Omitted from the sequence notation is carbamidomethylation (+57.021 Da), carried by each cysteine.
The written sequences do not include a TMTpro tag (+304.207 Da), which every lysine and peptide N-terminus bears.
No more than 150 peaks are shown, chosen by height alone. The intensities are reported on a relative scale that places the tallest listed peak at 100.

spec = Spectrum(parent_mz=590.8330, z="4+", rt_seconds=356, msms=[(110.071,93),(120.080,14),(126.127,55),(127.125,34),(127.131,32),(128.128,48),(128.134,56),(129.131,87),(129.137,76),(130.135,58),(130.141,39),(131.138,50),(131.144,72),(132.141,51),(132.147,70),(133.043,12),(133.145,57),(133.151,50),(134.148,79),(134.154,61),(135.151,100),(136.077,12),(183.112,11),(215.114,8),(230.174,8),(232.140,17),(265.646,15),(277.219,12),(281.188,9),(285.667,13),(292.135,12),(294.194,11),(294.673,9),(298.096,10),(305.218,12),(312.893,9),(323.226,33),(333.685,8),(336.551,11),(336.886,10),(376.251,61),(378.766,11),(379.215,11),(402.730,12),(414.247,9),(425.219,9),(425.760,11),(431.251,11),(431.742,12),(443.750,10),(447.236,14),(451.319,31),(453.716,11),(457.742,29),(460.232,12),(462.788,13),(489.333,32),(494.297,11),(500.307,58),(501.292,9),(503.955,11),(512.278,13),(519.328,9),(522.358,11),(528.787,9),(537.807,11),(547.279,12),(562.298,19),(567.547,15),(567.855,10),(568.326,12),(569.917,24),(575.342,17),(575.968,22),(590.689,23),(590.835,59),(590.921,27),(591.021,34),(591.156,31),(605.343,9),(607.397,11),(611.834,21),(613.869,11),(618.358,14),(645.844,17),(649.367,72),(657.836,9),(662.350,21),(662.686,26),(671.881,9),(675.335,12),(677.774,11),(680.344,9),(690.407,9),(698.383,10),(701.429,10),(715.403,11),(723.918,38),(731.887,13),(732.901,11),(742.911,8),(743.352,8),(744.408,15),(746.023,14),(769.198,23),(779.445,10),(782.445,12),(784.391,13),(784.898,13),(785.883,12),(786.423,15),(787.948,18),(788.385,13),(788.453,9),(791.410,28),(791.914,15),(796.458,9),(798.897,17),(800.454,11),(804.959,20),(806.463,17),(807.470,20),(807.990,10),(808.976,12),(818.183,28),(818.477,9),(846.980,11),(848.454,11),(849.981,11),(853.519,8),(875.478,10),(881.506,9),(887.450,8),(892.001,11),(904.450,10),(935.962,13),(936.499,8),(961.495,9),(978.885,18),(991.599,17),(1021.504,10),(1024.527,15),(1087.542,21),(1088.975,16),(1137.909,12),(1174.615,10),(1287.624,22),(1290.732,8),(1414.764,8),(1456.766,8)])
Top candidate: ALCHQWLRPDLNTK [secure]
Formula: C93[13C]14H172N26[15N]4O27S | Calculated monoisotopic mass: 2359.3080 Da | Cleavages seen: 7 of 13 | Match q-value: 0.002 | Protein match: Zinc finger protein with KRAB and SCAN domains 8 (ZKSCAN8, Q15776) | Taxon: Homo sapiens | Neutral mass: 2359.303 Da
Peak identities:
- 110.071: H immonium
- 126.127: reporter ion
- 127.125: reporter ion
- 127.131: reporter ion
- 128.128: reporter ion
- 128.134: reporter ion
- 129.131: reporter ion
- 129.137: reporter ion
- 130.135: reporter ion
- 130.141: reporter ion
- 131.138: reporter ion
- 131.144: reporter ion
- 132.141: reporter ion
- 132.147: reporter ion
- 133.043: C(cam) immonium
- 133.145: reporter ion
- 133.151: reporter ion
- 134.148: reporter ion
- 134.154: reporter ion
- 135.151: reporter ion
- 376.251: b1
- 451.319: y1
- 457.742: b5^2
- 489.333: b2
- 590.835: prec^4
- 649.367: b3
- 662.350: y13^3
- 662.686: y13^3 iso1
- 715.403: y9-NH3^2
- 723.918: y9^2
- 779.445: y10-NH3^2
- 786.423: b4
- 787.948: y10^2
- 788.453: y10^2 iso1
- 791.410: b10^2
- 791.914: b10^2 iso1
- 936.499: y12^2

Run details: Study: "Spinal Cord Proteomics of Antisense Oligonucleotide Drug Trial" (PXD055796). Sample species: Homo sapiens. Sample conditions: run type: fraction series; material: spinal cord tissue; extract: high-pH reversed-phase peptide fraction; fraction: 25. Cleavage enzyme: trypsin. Mass spectrometer: Orbitrap Astral. Fragmentation method: HCD.